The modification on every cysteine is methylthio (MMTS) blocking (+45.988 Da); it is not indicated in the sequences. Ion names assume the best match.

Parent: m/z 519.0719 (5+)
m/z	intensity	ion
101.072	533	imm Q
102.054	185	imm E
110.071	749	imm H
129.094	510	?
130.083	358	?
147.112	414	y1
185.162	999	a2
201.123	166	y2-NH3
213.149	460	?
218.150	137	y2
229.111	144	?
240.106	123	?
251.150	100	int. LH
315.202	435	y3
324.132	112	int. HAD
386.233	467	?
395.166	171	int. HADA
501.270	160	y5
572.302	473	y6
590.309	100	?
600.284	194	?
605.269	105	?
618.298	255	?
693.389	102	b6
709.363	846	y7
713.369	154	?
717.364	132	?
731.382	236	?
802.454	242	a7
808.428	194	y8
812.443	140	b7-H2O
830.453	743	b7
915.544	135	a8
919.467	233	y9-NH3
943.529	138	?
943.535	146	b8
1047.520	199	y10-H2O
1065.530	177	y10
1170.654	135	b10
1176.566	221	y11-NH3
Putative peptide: IVETLHHLVQNNQEQVHADAPAK
Chance of being right: 0.99
PTMs: none | Matched intensity: 71% | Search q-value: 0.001 | Protein match: Vitellogenin (EOD39_12989, A0A662YPP2) | Location: 306-328 | Precursor neutral mass: 2590.323 Da | Order not fixed by the main ion series: I1-H6, V9-Q10, N11-Q13, E14-Q15, D19-A20

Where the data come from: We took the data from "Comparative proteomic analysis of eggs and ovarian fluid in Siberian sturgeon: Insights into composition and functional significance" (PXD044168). Taxonomy: Acipenser baerii. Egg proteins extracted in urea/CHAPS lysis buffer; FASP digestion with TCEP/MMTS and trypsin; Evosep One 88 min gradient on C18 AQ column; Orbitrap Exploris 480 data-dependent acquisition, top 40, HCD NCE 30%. Protease used: trypsin. The instrument used was Orbitrap Exploris 480.